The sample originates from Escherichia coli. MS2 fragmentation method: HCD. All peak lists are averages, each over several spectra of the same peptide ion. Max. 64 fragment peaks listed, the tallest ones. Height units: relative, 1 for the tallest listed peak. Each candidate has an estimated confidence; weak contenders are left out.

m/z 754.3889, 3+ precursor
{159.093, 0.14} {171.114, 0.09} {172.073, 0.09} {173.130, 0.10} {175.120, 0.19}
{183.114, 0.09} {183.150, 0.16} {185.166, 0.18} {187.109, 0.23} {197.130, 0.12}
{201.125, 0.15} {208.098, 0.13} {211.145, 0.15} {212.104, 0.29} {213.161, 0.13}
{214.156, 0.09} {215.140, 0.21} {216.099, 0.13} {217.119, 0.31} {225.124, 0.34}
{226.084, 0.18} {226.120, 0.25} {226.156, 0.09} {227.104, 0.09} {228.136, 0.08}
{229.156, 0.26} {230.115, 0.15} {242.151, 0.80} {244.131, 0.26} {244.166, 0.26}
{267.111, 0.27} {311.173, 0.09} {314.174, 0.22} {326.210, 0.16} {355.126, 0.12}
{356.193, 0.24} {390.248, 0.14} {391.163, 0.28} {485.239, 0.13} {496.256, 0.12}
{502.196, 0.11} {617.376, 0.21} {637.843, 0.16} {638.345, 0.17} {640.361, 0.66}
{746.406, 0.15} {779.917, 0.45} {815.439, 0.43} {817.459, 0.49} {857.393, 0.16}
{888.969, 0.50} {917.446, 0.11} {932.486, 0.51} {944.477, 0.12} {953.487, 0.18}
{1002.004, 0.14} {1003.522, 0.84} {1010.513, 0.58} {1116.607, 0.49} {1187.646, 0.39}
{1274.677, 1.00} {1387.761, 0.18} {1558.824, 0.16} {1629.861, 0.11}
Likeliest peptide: LQNEFAGNISALADAENISRK
Chance of being right: 0.99
Calculated mass: 2260.1448 Da; Cleavages seen: 14 of 20; Organism: Escherichia coli; Residues the ladder does not order: L1-Q2, G7-N8, A15-E16, N17-I18, S19-K21
Matched peaks:
172.073,internal GN
173.130,internal IS-CO
183.114,internal IS-H2O
201.125,internal IS
214.156,a2
225.124,b2-NH3
228.136,internal NI
242.151,b2
356.193,b3
390.248,y3
391.163,internal NEF
485.239,b4
617.376,y5
637.843,y12++
638.345,y12++ isotope
779.917,y15++
815.439,y16++
817.459,y7
888.969,y17++
932.486,y8
953.487,y18++
1002.004,y19-NH3++
1003.522,y9
1010.513,y19++
1116.607,y10
1187.646,y11
1274.677,y12
1387.761,y13
1558.824,y15
1629.861,y16